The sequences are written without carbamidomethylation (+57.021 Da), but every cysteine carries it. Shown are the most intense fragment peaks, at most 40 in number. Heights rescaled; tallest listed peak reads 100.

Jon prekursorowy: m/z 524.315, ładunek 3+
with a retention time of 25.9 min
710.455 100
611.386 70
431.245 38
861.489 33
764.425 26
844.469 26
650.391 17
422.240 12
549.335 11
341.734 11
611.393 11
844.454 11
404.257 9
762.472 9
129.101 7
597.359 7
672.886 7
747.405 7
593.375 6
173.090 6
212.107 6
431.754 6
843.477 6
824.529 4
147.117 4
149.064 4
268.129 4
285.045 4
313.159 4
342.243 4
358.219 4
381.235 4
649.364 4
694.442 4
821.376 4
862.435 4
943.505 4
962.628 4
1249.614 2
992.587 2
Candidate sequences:
- LLRLDVPNTGVFVK | high
Mods: none | Elemental formula: C73H123N19O19 | Calculated mass: 1569.9243 Da | Share of listed intensity explained: 72% | Cleavages seen: 6 of 13 | Neutral mass: 1569.923 Da
Interpreted peaks:
710.455 100 (b6)
611.386 70 (b5)
431.245 38 (y8++)
861.489 33 (y8)
764.425 26 (y7)
844.469 26 (unassigned)
650.391 17 (y6)
422.240 12 (y8-H2O++)
549.335 11 (y5)
341.734 11 (unassigned)
611.393 11 (unassigned)
844.454 11 (y8-NH3)
404.257 9 (b7++)
762.472 9 (unassigned)
129.101 7 (y1-H2O)
597.359 7 (unassigned)
672.886 7 (y12++)
747.405 7 (y7-NH3)
593.375 6 (b5-H2O)
173.090 6 (unassigned)
212.107 6 (unassigned)
431.754 6 (unassigned)
843.477 6 (y8-H2O)
824.529 4 (unassigned)
147.117 4 (unassigned)
149.064 4 (unassigned)
268.129 4 (unassigned)
285.045 4 (unassigned)
313.159 4 (unassigned)
342.243 4 (unassigned)
358.219 4 (unassigned)
381.235 4 (unassigned)
649.364 4 (unassigned)
694.442 4 (unassigned)
821.376 4 (unassigned)
862.435 4 (unassigned)
943.505 4 (unassigned)
962.628 4 (unassigned)
1249.614 2 (unassigned)
992.587 2 (unassigned)

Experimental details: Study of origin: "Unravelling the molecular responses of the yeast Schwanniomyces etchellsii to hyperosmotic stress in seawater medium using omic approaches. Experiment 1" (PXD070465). Conditions of this sample: organism: Schwanniomyces etchellsii; strain: CECT 11406; material: yeast cells. The enzyme used for digestion was trypsin. Note that the instrument was TripleTOF 6600+.